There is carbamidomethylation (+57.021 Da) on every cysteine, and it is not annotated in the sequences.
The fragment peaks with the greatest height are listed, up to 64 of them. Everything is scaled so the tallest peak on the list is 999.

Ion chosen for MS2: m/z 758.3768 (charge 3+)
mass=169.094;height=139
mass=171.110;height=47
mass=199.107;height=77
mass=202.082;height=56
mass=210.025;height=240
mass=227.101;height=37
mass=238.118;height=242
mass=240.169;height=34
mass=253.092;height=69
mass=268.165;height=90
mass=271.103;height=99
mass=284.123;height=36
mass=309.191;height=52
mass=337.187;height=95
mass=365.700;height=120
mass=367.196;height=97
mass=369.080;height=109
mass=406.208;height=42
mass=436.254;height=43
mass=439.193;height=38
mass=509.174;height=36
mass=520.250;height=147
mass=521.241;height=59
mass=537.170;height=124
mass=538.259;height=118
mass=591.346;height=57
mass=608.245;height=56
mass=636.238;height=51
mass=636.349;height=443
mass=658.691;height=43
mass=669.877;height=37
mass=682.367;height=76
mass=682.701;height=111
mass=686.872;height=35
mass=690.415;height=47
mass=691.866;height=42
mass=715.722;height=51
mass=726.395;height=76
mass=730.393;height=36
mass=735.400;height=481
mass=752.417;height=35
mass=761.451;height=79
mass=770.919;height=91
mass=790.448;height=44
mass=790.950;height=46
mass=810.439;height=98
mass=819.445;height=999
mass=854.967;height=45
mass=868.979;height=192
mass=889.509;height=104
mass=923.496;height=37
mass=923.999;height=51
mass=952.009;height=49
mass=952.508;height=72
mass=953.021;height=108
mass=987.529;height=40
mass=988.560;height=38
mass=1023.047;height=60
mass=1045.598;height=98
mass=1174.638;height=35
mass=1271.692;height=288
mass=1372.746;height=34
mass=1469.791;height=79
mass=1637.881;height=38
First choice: NSS[Phospho]PAVPAPTPEGVQAVNTTKK 0.98
Mods: phosphorylation on S3; Share of listed intensity explained: 70%; Cleavages seen: 14 of 21; Protein: Treacle protein (Tcof1, O08784); Protein positions: 851-872; Measured neutral mass: 2272.109 Da
Assigned peaks: y16 2+ at 819.45 | y14 2+ at 735.40 | y12 2+ at 636.35 | y12 at 1271.69 | y17 2+ at 868.98 | internal PA at 169.09 | b5 at 537.17 | b6-H3PO4 at 538.26 | b3 at 369.08 | y19 2+ at 953.02 | y8 at 889.51 | b3-H3PO4 at 271.10 | y16-H2O 2+ at 810.44 | y10 at 1045.60 | internal PAPT at 367.20 | y15 2+ at 770.92 | internal PAV at 268.17 | y14 at 1469.79 | y7 at 761.45 | internal PT at 199.11 | y14-H2O 2+ at 726.40 | y5 at 591.35 | a6 at 608.25 | b2 at 202.08 | b6 at 636.24 | y6 at 690.42 | internal AV at 171.11 | y8-H2O 2+ at 436.25 | y20-H3PO4 2+ at 987.53 | y16 at 1637.88 | b5-H3PO4 at 439.19 | internal PE at 227.10 | internal PEG at 284.12 | a5 at 509.17 | y11 at 1174.64 | y13 2+ at 686.87 | y13 at 1372.75

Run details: The sample material stems from Mus musculus. Sample conditions: strain: E14TG2a embryonic stem cells; material: nuclear extract; genotype: 3xHA-E2F6 expressing; treatment: anti-HA immunoprecipitation. Data were collected on Q Exactive Plus.